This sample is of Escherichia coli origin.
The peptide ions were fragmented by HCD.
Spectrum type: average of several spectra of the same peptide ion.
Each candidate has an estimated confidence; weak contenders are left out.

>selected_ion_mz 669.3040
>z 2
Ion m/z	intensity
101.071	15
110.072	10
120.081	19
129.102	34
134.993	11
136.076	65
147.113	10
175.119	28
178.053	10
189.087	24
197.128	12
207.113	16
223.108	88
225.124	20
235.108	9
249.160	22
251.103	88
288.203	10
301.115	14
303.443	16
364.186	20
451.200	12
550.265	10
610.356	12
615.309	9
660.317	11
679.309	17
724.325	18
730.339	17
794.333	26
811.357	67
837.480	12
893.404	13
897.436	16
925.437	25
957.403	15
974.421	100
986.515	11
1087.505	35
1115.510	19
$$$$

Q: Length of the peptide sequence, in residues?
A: The peptide has 11 residues.

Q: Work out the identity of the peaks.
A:
y8: 974.421
a2: 223.108
b2: 251.103
y7: 811.357
Y immonium: 136.076
y9: 1087.505
y1: 175.119
y7-NH3: 794.333
b3: 364.186
F immonium: 120.081
y6: 724.325
y8-NH3: 957.403

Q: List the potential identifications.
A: SYIYSSEEGFR (near certain, 99%)

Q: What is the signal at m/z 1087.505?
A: Ion: y9. m/z: 1087.505. Corresponds to the last 9 residues (IYSSEEGFR), charge 1+.